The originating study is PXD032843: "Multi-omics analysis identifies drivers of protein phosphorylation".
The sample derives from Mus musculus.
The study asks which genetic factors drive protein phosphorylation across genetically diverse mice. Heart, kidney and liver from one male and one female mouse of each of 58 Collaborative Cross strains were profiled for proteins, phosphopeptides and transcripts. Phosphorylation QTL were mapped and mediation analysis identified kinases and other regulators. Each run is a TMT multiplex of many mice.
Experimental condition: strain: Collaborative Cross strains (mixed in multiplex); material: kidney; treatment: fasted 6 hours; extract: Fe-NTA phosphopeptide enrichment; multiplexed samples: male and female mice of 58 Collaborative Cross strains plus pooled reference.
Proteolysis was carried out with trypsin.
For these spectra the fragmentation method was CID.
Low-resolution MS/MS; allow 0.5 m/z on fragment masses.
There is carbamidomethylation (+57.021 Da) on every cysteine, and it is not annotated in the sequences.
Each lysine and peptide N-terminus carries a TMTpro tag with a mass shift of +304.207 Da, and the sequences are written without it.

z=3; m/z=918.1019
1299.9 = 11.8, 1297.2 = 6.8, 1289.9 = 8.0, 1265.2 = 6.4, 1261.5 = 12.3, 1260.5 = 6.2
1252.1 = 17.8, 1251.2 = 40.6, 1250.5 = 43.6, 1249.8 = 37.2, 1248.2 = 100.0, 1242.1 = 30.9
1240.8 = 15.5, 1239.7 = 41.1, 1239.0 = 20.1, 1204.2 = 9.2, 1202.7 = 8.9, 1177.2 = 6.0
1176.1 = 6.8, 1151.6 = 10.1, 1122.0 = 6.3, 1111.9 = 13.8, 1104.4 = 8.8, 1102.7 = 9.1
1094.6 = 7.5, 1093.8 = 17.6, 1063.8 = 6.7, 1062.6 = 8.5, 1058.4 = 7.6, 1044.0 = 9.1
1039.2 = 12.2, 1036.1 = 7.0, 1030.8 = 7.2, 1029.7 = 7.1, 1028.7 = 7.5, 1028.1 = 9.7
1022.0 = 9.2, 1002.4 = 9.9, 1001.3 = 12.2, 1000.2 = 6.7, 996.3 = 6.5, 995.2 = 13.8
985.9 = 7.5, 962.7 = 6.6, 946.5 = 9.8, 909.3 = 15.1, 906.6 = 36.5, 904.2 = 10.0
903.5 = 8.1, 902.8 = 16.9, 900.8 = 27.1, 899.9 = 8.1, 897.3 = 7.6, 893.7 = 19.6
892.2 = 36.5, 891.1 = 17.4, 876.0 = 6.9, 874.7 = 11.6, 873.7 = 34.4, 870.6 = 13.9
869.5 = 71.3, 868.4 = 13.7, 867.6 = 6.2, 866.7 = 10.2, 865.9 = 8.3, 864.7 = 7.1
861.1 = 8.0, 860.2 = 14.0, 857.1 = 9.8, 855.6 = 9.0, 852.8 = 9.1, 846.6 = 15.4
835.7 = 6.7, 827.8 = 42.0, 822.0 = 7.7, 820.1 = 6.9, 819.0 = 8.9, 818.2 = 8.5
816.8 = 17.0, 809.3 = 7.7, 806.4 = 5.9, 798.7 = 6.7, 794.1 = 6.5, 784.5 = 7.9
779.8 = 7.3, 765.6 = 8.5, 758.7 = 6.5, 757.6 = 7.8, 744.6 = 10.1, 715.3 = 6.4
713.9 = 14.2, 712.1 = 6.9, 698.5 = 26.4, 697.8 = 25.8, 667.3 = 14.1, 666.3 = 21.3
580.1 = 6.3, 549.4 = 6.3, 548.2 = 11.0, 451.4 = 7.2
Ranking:
1. PES(ph)NSAEGSDRSEEQVSGAK (favoured, 65%)
2. PESNS(ph)AEGSDRSEEQVSGAK (outside chance, 30%)
Neutral mass: 2751.284 Da
Explained peaks under the best match:
mz,ion
827.8,y13^2
892.2,y14^2
698.5,b3
1239.0,y9
893.7,y6
1111.9,y18^2
1151.6,b19^2 or y8
1028.1,y17^2
1102.7,b19-H3PO4^2 or y18-H2O^2
1044.0,b16^2
765.6,y5
865.9,b13^2
451.4,y1
1176.1,y19^2